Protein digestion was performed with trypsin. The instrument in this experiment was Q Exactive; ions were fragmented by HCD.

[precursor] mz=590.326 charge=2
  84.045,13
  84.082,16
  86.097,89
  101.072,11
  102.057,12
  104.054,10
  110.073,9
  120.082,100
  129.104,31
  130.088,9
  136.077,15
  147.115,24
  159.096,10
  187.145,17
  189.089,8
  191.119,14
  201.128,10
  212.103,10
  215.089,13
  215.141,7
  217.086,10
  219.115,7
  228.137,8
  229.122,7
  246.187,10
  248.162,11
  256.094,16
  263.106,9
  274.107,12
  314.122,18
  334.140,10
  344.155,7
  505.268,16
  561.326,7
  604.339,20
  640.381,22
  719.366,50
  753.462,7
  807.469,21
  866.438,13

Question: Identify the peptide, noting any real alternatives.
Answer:
1. DTGVFVSDIVK (99%)

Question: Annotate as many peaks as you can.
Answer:
m/z 84.08: imm(K-NH3)
m/z 86.10: imm(L/I)
m/z 120.08: imm(F)
m/z 129.10: y1-H2O
m/z 130.09: y1-NH3
m/z 147.12: y1
m/z 189.09: a2
m/z 201.13: DI-CO internal
m/z 217.09: b2
m/z 229.12: DI internal
m/z 246.19: y2
m/z 256.09: b3-H2O
m/z 274.11: b3
m/z 561.33: y5
m/z 807.47: y7

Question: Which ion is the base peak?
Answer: m/z 120.082 is imm(F): the immonium ion of phenylalanine.